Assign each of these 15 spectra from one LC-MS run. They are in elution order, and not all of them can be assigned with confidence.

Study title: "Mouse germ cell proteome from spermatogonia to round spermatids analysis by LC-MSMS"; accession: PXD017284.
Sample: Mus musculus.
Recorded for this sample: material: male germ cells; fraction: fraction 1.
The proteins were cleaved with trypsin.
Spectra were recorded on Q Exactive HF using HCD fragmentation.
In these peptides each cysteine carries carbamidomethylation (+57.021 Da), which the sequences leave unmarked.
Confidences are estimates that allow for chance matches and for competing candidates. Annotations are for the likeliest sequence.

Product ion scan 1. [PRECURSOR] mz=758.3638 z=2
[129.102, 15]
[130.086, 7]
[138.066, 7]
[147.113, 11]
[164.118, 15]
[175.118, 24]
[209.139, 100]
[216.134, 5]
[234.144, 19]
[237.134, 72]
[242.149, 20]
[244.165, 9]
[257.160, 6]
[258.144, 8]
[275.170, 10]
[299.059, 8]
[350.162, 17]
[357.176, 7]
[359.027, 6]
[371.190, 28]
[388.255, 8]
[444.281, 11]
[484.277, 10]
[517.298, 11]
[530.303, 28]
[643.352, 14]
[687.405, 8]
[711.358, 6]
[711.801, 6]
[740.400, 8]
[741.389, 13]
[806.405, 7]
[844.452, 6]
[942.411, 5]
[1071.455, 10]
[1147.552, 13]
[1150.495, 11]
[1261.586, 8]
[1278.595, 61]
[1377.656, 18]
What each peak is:
209.139: a2
237.134: b2
1278.595: y11
234.144: y2
1377.656: y12
350.162: b3-18
129.102: y1-18
1147.552: y10
147.113: y1
444.281: y4
1150.495: b10-18
1071.455: b9
1261.586: y11-17
130.086: y1-17
844.452: y7
942.411: b8
216.134: y2-18
Possible identities:
1) HVMTSDRDEPLSK isolated at M+1 - firm, 99%
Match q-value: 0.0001
Order not fixed by the main ion series: T4-D6, R7-D8, P10-L11

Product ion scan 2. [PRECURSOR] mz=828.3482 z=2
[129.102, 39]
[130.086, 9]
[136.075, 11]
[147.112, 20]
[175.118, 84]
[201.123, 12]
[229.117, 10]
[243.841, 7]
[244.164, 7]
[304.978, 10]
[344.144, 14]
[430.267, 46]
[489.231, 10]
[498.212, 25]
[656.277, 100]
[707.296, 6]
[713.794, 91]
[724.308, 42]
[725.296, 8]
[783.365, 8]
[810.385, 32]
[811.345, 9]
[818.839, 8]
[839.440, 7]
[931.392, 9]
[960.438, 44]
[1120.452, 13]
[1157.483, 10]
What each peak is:
656.277: y10^2
713.794: y11^2
175.118: y1
960.438: y7-17
724.308: y5
498.212: y3
344.144: b3
1120.452: y8-17
201.123: a2
136.075: immonium Y
229.117: b2
1157.483: b10
489.231: y7^2
931.392: b8
818.839: precursor-18^2
Possible identities:
1) LDDSSCPRPECYR isolated at M+1 - firm, 99%
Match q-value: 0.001
Order not fixed by the main ion series: L1-D2, S4-C6, P7-R8, P9-E10, C11-Y12

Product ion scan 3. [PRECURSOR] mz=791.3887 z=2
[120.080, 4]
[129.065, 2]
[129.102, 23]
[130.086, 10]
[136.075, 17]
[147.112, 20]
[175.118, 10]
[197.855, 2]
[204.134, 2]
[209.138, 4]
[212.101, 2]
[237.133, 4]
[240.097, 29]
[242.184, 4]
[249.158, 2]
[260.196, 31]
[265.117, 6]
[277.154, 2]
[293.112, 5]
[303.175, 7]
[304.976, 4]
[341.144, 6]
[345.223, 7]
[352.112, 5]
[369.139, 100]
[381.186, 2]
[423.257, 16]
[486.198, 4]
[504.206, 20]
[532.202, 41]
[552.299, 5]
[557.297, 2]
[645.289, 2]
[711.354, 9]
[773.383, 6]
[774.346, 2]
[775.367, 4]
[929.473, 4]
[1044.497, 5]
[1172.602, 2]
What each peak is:
175.118: y1
345.223: y3
1044.497: y9
929.473: y8
1172.602: y10
557.297: y5
Possible identities:
1) VDGHKDIQMPDGIR isolated at M+1 - fair, 75%
2) another sequence or form - speculative, 25%

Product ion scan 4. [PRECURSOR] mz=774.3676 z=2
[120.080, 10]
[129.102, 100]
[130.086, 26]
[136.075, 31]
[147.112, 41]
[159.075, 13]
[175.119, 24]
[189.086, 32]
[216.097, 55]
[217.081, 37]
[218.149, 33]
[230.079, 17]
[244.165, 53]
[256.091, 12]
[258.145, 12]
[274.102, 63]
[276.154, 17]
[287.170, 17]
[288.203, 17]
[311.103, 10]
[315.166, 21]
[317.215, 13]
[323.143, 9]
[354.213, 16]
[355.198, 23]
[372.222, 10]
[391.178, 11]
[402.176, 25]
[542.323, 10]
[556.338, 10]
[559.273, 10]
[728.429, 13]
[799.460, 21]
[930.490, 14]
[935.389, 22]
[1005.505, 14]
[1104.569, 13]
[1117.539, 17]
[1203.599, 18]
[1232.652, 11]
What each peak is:
129.102: y1-18
274.102: b3
244.165: y2
147.112: y1
217.081: b2
189.086: a2
130.086: y1-17
355.198: y3-17
315.166: internal-ATAA
799.460: y8
1203.599: y12
354.213: y3-18
159.075: internal-GT
728.429: y7
256.091: b3-18
556.338: y5
372.222: y3
Possible identities:
1) SEGAN(deam)GTMATAAIQPK - firm, 98%
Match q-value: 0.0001
Order not fixed by the main ion series: S1-E2, N5-M8, T10-A11, A12-I13

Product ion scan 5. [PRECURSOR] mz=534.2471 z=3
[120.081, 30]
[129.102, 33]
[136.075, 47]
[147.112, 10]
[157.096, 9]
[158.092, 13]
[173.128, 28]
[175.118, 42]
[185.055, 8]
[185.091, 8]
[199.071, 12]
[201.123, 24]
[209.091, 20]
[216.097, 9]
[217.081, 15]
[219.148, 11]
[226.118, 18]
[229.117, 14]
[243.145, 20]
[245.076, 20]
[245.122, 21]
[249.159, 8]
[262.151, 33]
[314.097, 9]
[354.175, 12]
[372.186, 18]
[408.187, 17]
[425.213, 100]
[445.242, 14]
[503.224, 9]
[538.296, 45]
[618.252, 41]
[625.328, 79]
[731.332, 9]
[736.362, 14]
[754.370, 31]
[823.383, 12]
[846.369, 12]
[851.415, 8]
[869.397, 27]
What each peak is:
425.213: y3
625.328: y5
136.075: immonium Y
538.296: y4
175.118: y1
618.252: b5
262.151: y2
754.370: y6
173.128: internal-SL-28
869.397: y7
201.123: internal-SL
245.122: y2-17
245.076: internal-DE
243.145: b2
226.118: b2-17
372.186: b3
408.187: y3-17
217.081: internal-ES
736.362: y6-18
229.117: internal-DI
158.092: y1-17
846.369: b7
354.175: b3-18
199.071: internal-ES-18
731.332: b6
503.224: b4
Possible identities:
1) NKEMDIDESLYSR isolated at M+1 - firm, 99%
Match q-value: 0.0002
Order not fixed by the main ion series: N1-K2

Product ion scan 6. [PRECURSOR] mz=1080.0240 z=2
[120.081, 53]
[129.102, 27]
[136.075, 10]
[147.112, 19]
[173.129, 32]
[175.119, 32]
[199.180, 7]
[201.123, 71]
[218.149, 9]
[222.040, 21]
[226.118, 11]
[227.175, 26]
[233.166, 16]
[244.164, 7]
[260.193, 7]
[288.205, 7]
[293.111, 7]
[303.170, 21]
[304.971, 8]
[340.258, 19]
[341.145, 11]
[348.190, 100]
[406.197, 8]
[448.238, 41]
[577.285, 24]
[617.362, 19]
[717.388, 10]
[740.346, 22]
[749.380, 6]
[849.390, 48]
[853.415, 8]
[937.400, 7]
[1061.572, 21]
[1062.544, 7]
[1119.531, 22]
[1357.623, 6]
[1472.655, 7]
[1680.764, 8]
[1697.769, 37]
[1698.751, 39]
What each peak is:
348.190: b3
201.123: b2
120.081: immonium F
849.390: y16^2
1697.769: y16
173.129: a2
129.102: y1-18
1119.531: y11
147.112: y1
226.118: internal-PQ
341.145: internal-PQD
717.388: y7
260.193: y2
1472.655: y14
1357.623: y13
Possible identities:
1) SIFIPQDTHSAEDGNQGTIK isolated at M+1 - good, 90%
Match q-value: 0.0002
Order not fixed by the main ion series: S1-I2, P5-Q6, T8-H9, S10-D13, G14-T18

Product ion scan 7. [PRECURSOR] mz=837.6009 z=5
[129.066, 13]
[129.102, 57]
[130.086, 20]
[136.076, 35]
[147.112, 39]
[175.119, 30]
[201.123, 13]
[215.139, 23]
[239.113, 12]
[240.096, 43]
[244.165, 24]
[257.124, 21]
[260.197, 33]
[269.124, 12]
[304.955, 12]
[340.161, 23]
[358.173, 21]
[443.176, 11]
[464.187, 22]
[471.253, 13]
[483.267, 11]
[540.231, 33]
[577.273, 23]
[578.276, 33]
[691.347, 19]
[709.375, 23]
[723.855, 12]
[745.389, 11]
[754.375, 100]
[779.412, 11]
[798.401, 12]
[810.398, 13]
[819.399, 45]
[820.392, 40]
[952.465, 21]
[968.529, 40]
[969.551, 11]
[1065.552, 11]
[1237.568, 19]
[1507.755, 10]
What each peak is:
754.375: y13^2
129.102: y1-18
968.529: y8
147.112: y1
540.231: internal-PPTED
244.165: a3
130.086: y1-17
471.253: b6
201.123: b2
483.267: y4
443.176: internal-PSEE
1065.552: y9-18
1507.755: y13
Possible identities:
1) LSAGAAPSEESPERPVEPTEEQQQQPPTEDPQFLHQAK isolated at M+1 - tentative, 60%
2) another sequence or form - tentative, 40%

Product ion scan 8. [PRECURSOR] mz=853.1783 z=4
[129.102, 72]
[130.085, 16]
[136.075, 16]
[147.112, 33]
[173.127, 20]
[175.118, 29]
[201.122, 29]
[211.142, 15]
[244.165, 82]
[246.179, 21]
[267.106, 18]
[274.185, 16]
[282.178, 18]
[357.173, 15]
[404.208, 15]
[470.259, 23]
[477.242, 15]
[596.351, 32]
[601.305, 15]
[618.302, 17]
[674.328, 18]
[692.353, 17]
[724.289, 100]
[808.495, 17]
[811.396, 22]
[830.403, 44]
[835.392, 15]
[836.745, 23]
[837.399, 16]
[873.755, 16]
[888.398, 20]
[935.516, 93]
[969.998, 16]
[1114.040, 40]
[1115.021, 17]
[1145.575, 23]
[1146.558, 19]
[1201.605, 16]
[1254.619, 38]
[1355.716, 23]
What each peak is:
129.102: y1-18
1114.040: y20^2
1254.619: y23^2
147.112: y1
201.122: b2
836.745: y23^3
470.259: internal-IVEQ
246.179: y2
173.127: a2
674.328: y6
282.178: internal-PLA
130.085: y1-17
1201.605: y10
601.305: y10^2
357.173: b4-18
Possible identities:
1) ISSSGIVEQPLAPADKTPGTEEREEIPSEDVK isolated at M+1 - tentative, 60%
2) another sequence or form - tentative, 40%

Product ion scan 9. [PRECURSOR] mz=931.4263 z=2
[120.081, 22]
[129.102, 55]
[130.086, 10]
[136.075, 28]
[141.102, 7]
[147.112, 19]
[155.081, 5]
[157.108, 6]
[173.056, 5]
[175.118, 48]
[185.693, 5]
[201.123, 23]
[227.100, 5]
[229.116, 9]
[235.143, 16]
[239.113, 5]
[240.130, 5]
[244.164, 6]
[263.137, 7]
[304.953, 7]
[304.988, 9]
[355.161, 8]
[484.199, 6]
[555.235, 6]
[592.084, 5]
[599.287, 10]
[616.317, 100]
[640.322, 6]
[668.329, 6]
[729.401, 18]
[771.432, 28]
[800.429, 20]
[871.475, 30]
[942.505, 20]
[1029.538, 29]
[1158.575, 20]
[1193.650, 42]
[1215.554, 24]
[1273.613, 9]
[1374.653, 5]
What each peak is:
616.317: y5
175.118: y1
871.475: y8
1029.538: y10
201.123: a2
800.429: y7
942.505: y9
1158.575: y11
729.401: y6
599.287: y5-17
229.116: b2
1273.613: y12
157.108: y1-18
1374.653: y13
173.056: internal-N(deam)G
155.081: internal-PG
Possible identities:
1) VEN(deam)GSTDESAAALPGTWR - good, 90%
Order not fixed by the main ion series: V1-E2, N3-S5, P14-W17

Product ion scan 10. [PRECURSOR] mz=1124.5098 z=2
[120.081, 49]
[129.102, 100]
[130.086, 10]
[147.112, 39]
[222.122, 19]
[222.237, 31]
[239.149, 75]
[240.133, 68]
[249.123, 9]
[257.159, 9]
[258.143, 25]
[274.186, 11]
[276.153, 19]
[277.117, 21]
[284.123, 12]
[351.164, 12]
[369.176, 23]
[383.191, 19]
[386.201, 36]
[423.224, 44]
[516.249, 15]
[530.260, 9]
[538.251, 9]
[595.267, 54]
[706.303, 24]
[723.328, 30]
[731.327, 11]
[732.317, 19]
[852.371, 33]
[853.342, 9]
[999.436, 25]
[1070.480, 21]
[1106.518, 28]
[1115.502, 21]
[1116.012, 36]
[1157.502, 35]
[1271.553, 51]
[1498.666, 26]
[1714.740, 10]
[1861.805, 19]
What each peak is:
129.102: y1-18
239.149: b2-18
240.133: b2-17
595.267: y5
1271.553: y11
120.081: immonium F
423.224: y3
147.112: y1
386.201: b3
1116.012: precursor-17^2 isotope
1157.502: y10
852.371: y7
723.328: y6
1498.666: y13
258.143: y2-18
999.436: y8
706.303: y6-17
369.176: b3-17
277.117: internal-EF
1115.502: precursor-17^2
1070.480: y9
276.153: y2
732.317: b6-17
1861.805: y16
516.249: b4-17
731.327: b6-18
1714.740: y15
130.086: y1-17
538.251: y4
249.123: internal-FT
257.159: b2
Possible identities:
1) QKEFTDNINSAFEQGDFEK isolated at M+1 - firm, 99%
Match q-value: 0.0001
Order not fixed by the main ion series: Q1-K2, T5-D6, N7-I8

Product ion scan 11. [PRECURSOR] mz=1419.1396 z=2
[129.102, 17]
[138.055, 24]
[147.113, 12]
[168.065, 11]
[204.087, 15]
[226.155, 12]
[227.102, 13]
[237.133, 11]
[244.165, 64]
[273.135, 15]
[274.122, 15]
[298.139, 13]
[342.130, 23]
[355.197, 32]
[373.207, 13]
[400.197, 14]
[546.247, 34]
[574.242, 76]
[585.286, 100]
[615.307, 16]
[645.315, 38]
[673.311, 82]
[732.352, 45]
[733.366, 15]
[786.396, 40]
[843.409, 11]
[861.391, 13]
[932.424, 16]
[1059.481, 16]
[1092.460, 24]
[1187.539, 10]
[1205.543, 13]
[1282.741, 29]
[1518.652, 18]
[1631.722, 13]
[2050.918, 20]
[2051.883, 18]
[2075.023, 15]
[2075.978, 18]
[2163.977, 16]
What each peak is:
585.286: y5
673.311: b5
574.242: b4
244.165: y2
732.352: y6
786.396: b6
645.315: a5
546.247: a4
355.197: y3-18
1092.460: y9
342.130: internal-PDE
2050.918: y18
1518.652: b13
129.102: y1-18
2163.977: y19
1059.481: b9
932.424: y8
274.122: b2
400.197: internal-YHV
861.391: y7
373.207: y3
1631.722: b14
227.102: internal-EP
1205.543: y10
147.113: y1
226.155: y2-18
237.133: internal-HV
843.409: b7
1187.539: b10
Possible identities:
1) LCYHVLGTDQSEDILCAEFPDEPK isolated at M+1 - firm, 99%
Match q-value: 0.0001
Order not fixed by the main ion series: L1-C2, Y3-H4, T8-D9, S11-D13, P20-D21

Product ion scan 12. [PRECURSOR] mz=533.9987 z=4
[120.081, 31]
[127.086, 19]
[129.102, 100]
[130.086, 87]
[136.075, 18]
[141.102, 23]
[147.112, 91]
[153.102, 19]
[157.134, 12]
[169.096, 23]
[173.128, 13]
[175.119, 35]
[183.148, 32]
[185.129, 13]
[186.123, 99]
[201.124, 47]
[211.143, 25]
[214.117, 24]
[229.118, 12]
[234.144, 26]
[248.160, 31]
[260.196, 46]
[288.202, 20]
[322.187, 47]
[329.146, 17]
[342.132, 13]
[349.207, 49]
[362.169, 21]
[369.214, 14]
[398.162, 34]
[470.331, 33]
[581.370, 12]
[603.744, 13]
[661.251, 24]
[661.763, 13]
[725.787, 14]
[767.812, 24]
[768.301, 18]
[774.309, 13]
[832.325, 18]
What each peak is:
129.102: y1-18
186.123: a2
147.112: y1
130.086: y1-17
260.196: y2
470.331: y4
767.812: b13^2
214.117: b2
832.325: b14^2
329.146: b3
581.370: y5-18
Possible identities:
1) NVDLLSDMVQEHDEPILK with a calcium ion in place of two protons (+37.947 Da); the site is not settled - tentative, 40%
2) another sequence or form - tentative, 60%

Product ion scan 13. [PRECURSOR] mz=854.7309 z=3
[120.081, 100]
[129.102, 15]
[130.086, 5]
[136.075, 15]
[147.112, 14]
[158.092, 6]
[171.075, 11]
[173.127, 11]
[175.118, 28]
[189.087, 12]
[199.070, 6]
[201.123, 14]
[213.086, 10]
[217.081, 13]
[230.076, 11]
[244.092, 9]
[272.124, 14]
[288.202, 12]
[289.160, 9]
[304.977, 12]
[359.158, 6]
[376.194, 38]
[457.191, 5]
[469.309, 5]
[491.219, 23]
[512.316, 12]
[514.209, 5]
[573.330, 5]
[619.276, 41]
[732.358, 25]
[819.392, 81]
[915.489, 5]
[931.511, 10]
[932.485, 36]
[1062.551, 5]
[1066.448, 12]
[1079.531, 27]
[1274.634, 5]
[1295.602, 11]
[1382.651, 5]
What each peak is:
120.081: immonium F
819.392: y8
619.276: y6
376.194: y4
932.485: y9
175.118: y1
1079.531: y10
732.358: y7
491.219: y5
201.123: internal-SL
272.124: b3-18
217.081: internal-TD
1066.448: b11
189.087: b2
173.127: internal-SL-28
171.075: b2-18
1295.602: y12
289.160: y3
244.092: internal-QD
199.070: internal-TD-18
359.158: b4-18
158.092: y1-17
1382.651: y13
Possible identities:
1) STTSSATDSLDLSSEFLSLQDSGGR isolated at M+1 - firm, 99%
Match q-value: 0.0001
Order not fixed by the main ion series: S1-T2, T3-D11, S14-E15

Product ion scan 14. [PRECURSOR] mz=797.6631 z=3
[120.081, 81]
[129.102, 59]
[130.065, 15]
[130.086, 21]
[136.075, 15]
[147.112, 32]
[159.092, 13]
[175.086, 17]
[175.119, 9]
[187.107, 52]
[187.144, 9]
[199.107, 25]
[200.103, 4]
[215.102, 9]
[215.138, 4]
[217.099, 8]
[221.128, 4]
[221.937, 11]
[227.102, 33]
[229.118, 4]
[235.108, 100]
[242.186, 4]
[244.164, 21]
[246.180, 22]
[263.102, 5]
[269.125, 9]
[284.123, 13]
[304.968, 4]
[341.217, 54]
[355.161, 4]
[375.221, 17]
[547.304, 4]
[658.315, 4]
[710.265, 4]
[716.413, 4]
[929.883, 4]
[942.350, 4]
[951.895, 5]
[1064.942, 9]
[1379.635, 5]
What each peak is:
235.108: a2
120.081: immonium F
129.102: y1-18
227.102: internal-PE
147.112: y1
199.107: internal-PE-28
246.180: y2
130.086: y1-17
375.221: y3
136.075: immonium Y
1064.942: y18^2
263.102: b2
951.895: y16^2
229.118: internal-EV
547.304: y5
Possible identities:
1) DFPEYTFAIADEEDYATEVK + a calcium ion in place of two protons (+37.947 Da) (site open) - tentative, 40%
2) another sequence or form - tentative, 60%

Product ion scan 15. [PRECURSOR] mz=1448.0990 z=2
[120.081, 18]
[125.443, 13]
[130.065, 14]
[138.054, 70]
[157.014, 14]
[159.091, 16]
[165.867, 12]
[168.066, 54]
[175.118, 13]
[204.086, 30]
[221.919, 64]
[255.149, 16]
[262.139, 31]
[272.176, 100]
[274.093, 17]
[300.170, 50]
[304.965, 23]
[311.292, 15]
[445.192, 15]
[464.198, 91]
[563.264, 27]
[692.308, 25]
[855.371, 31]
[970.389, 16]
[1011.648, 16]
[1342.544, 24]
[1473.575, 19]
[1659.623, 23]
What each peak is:
272.176: a2
464.198: y4
300.170: b2
855.371: y7
262.139: y2
563.264: y5
692.308: y6
1342.544: y11
1659.623: y13
1473.575: y12
120.081: immonium F
159.091: immonium W
970.389: y8
445.192: internal-LDTD
Possible identities:
1) WILDTDTFNEWMNEEDYEVSDDK isolated at M+1 - good, 90%
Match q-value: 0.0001
Order not fixed by the main ion series: W1-I2, L3-E10, N13-E15, S20-D21, D22-K23